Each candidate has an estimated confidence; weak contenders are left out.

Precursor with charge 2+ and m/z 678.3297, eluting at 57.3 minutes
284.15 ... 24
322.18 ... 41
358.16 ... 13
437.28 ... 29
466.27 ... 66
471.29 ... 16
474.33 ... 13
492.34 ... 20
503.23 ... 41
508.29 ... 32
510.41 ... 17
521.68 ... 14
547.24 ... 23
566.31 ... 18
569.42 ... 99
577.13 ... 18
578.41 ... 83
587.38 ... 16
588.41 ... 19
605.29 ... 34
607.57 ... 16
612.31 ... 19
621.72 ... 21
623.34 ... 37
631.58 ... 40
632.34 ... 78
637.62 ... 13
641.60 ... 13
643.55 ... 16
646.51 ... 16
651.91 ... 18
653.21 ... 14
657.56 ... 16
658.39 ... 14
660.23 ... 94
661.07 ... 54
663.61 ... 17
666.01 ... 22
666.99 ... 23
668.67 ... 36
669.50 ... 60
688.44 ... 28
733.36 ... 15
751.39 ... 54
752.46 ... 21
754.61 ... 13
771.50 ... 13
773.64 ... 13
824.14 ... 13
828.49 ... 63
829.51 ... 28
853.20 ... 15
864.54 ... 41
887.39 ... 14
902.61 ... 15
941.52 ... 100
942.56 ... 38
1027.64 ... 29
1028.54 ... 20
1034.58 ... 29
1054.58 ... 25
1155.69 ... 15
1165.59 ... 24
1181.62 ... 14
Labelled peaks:
  437.28 y3
  508.29 y4
  623.34 y5
  751.39 y6
  864.54 y7
  1027.64 y8
  1155.69 y9
  578.41 y9++
  492.34 b4
  605.29 b5
  1181.62 b10
  474.33 b4-H2O
  587.38 b5-H2O
  588.41 b5-NH3
  733.36 b6 or y6-H2O
  669.50 precursor-H2O++
  752.46 y6 isotope
  1028.54 y8 isotope
Assignment: LSQYLQDAFDR
How sure: 90%
Other candidates: none
Modifications: none; Molecular formula: C60H90N16O20; Calculated monoisotopic mass: 1354.6517 Da; Explained intensity: 29%; Precursor neutral mass: 1354.645 Da

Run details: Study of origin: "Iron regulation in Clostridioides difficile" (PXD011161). The sample was taken from Clostridioides difficile 050-P50-2011. Sample conditions: material: cells (cytoplasmic proteome); genotype: wild type; treatment: high iron; dose: 15 µM iron; time: exponential growth phase; medium: Clostridium difficile minimal medium (CDMM). Protease for the digest: trypsin. Acquired on LTQ Orbitrap Elite with CID. MS2 resolution: low (0.5 m/z tolerance).